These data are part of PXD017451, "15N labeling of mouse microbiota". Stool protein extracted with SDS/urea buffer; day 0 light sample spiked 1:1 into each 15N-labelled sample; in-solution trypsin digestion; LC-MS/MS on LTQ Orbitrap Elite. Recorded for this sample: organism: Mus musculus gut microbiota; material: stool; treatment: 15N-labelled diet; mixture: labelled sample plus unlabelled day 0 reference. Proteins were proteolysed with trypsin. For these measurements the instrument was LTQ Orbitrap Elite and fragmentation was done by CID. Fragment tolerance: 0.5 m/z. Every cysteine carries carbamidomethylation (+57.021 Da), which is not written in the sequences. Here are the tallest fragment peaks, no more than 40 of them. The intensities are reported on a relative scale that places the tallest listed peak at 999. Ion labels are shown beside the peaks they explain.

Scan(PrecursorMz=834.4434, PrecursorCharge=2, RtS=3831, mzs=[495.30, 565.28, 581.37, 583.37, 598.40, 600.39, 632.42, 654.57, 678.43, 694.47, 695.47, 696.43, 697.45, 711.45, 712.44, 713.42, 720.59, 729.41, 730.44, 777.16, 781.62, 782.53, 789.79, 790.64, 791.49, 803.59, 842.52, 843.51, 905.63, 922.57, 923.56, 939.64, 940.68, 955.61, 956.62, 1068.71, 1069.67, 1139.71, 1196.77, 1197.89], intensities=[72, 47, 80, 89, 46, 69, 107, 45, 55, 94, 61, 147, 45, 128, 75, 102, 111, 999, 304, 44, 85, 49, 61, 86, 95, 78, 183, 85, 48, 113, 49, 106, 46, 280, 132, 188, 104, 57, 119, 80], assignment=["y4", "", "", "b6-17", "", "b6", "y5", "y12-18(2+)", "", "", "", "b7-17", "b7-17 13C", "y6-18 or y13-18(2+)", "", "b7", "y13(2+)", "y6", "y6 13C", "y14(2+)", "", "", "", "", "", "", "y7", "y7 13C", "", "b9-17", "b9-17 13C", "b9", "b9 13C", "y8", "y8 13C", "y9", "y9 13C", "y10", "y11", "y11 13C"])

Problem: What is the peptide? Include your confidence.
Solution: DINEGALLLPHFNSK (prob. 0.99)